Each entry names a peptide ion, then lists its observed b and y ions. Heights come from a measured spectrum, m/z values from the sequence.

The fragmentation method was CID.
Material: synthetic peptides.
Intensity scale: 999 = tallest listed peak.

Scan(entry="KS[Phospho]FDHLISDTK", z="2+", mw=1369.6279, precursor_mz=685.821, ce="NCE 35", mz=np.array([248.160, 296.101, 363.187, 443.169, 450.219, 461.215, 538.275, 558.196, 563.304, 612.768, 621.774, 676.388, 808.339, 813.446, 921.423, 928.473, 1008.455, 1075.542, 1123.482, 1224.530, 1242.540]), rel_int=np.array([759, 20, 130, 60, 330, 90, 50, 280, 370, 80, 649, 999, 40, 749, 150, 120, 20, 270, 669, 90, 150]), annotation=["y2+", "b2+", "y3+", "b3+", "y4+", "b7++", "y9++", "b4+", "y5+", "b10++", "y10++", "y6+", "b6+", "y7+", "b7+", "y8+", "b8+", "y9+", "b9+", "b10+", "y10+"])

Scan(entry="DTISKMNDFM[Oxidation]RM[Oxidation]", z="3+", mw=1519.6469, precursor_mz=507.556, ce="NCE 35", mz=np.array([166.053, 217.082, 308.633, 322.154, 330.166, 366.146, 423.168, 453.205, 469.190, 488.688, 526.740, 552.735, 596.251, 616.258, 652.793, 678.308, 731.285]), rel_int=np.array([60, 170, 40, 30, 30, 20, 20, 20, 130, 80, 20, 70, 559, 40, 999, 40, 10]), annotation=["y1+", "b2+", "y4++", "y2+", "b3+", "y5++", "y6++", "b8++", "y3+", "y7++", "b9++", "y8++", "y9++", "y4+", "y10++", "b11++", "y5+"])

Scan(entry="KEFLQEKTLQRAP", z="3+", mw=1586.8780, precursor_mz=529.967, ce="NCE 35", mz=np.array([258.145, 343.209, 388.203, 405.213, 407.251, 452.250, 471.267, 518.297, 535.801, 592.343, 623.346, 646.356, 665.878, 685.399, 730.399, 775.398, 813.494, 903.493, 942.537]), rel_int=np.array([20, 50, 30, 20, 70, 20, 40, 140, 10, 100, 10, 30, 549, 190, 999, 50, 30, 30, 10]), annotation=["b2+", "y3+", "b6++", "b3+", "y7++", "b7++", "y4+", "b4+", "y9++", "y10++", "b10++", "b5+", "y11++", "y6+", "y12++", "b6+", "y7+", "b7+", "y8+"])

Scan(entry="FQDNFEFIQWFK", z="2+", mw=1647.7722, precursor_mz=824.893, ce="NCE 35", mz=np.array([276.134, 294.181, 391.161, 480.261, 505.204, 572.795, 608.319, 652.273, 687.330, 721.403, 751.359, 781.315, 868.472, 928.384, 997.514, 1041.468, 1144.583, 1169.526, 1258.625, 1355.605, 1373.652, 1502.674]), rel_int=np.array([160, 100, 90, 490, 80, 10, 839, 240, 10, 390, 110, 170, 619, 80, 709, 250, 280, 230, 220, 200, 999, 140]), annotation=["b2+", "y2+", "b3+", "y3+", "b4+", "y8++", "y4+", "b5+", "y10++", "y5+", "y11++", "b6+", "y6+", "b7+", "y7+", "b8+", "y8+", "b9+", "y9+", "b10+", "y10+", "b11+"])

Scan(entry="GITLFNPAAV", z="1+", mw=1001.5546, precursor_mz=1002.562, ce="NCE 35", mz=np.array([357.213, 471.256, 532.313, 618.325, 646.356, 731.409, 743.409, 814.446, 832.456, 885.483, 945.540]), rel_int=np.array([70, 120, 20, 70, 190, 50, 40, 190, 140, 999, 20]), annotation=["y4+", "y5+", "b5+", "y6+", "b6+", "y7+", "b7+", "b8+", "y8+", "b9+", "y9+"])

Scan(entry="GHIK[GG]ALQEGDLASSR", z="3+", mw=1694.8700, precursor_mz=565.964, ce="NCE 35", mz=np.array([175.119, 195.088, 262.151, 308.172, 311.177, 324.669, 349.183, 353.180, 367.719, 417.701, 420.220, 431.748, 481.731, 496.270, 524.780, 533.304, 538.273, 550.310, 573.791, 582.294, 621.347, 638.836, 648.331, 674.354, 694.860, 705.353, 717.870, 734.431, 751.402, 761.386, 819.932, 834.395, 862.489, 962.454, 991.532, 1075.538, 1146.575]), rel_int=np.array([30, 200, 80, 200, 20, 20, 460, 30, 210, 70, 999, 480, 170, 569, 290, 519, 160, 210, 90, 340, 250, 500, 370, 260, 370, 979, 120, 350, 589, 30, 20, 769, 140, 100, 20, 10, 20]), annotation=["y1+", "b2+", "y2+", "b3+", "b5++", "y6++", "y3+", "y7++", "b6++", "y8++", "y4+", "b7++", "y9++", "b8++", "b9++", "y5+", "y10++", "b4+", "y11++", "b10++", "b5+", "b11++", "y6+", "b12++", "y12++", "y7+", "b13++", "b6+", "y13++", "b14++", "y14++", "y8+", "b7+", "y9+", "b8+", "y10+", "y11+"])